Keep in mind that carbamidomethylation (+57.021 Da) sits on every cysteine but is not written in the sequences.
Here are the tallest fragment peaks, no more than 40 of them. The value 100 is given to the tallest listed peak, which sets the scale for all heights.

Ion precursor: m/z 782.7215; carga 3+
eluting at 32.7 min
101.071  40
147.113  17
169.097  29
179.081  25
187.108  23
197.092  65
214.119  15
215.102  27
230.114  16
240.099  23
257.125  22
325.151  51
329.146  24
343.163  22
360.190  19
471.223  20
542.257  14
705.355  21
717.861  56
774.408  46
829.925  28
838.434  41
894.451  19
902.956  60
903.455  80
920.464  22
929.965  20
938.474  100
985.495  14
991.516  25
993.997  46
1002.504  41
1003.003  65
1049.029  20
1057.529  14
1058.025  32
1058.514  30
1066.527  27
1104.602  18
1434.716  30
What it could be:
1. [+42.0106]-ATQQAEQLSNELATERSTAQK [99%]
Modified residues: acetylation on the N-terminus
Molecular formula: C95H160N30O39
Explained intensity: 83%
Backbone bonds with an ion: 10 of 20
Protein: Myosin-11 (MYH11, P35749)
Residues: 1762-1782
Residues the ladder does not order: A1-T2, S9-E11, A13-Q20
Annotation: 938.47 is y(17)++; 903.46 is y(8)-NH3; 197.09 is b(2)-H2O; 1003.00 is y(18)++ isotope; 902.96 is y(16)++; 717.86 is y(13)++; 325.15 is b(3)-H2O; 774.41 is y(14)++; 994.00 is y(18)-NH3++; 838.43 is y(15)++; 1002.50 is y(18)++; 101.07 is immonium Q; 1058.03 is y(19)-NH3++; 1434.72 is y(13); 829.93 is y(15)-NH3++; 1066.53 is y(19)++; 215.10 is b(2); 991.52 is y(9); 329.15 is internal QAE; 187.11 is a(2); 343.16 is b(3); 257.13 is internal QQ; 471.22 is b(4); 929.97 is y(17)-NH3++; 894.45 is y(16)-NH3++; 1104.60 is y(10); 147.11 is y(1); 230.11 is internal TQ; 542.26 is b(5); 1057.53 is y(19)-H2O++

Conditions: Species of origin: Homo sapiens. The peptides result from digestion with trypsin. Fragmentation mode: HCD.